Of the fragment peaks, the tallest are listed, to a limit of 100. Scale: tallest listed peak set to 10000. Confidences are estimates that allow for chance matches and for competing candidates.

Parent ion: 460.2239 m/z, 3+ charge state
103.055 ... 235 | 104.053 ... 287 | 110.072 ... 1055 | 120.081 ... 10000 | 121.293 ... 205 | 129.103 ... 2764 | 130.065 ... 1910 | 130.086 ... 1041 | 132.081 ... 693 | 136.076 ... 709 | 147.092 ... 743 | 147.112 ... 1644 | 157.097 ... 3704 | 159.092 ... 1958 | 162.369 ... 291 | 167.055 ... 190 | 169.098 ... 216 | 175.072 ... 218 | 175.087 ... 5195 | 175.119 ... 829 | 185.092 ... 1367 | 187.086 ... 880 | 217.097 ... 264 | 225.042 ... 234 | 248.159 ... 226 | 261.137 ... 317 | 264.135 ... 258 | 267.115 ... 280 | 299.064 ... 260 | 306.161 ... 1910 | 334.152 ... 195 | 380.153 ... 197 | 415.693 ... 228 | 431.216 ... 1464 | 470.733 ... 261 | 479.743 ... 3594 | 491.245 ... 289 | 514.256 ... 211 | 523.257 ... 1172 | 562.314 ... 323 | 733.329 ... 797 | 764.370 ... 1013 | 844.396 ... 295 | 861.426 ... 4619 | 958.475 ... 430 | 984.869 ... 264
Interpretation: FWSPPSDRC[Carbamidomethyl]VK (confidence 0.99)
Modifications: carbamidomethylation on C9; Molecular formula: C62H91N17O17S; Monoisotopic mass: 1377.6500 Da; Mass error: -0.1 ppm; Matched intensity: 69%; Backbone bonds with an ion: 6 of 10; Residues whose order the peaks leave open: F1-W2, S6-D7, R8-V10
Fragment ions: {"immonium F": 120.081, "y(1)-H2O": 129.103, "y(1)-NH3": 130.086, "y(1)": 147.112, "internal-SP-CO": 157.097, "immonium W": 159.092, "internal-SP": 185.092, "a(2)": 306.161, "b(2)": 334.152, "y(7)++": 431.216, "y(8)-H2O++": 470.733, "y(8)++": 479.743, "y(9)-H2O++": 514.256, "y(9)++": 523.257, "y(4)": 562.314, "y(6)": 764.370, "y(7)-NH3": 844.396, "y(7)": 861.426, "y(8)": 958.475}

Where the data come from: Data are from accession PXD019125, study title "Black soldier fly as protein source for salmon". The sample material stems from Salmo salar. Recorded for this sample: material: skin mucus; time: 7 weeks of feeding. Protein digestion was performed with trypsin. The fragmentation method was HCD, and the measurements were made on Q Exactive.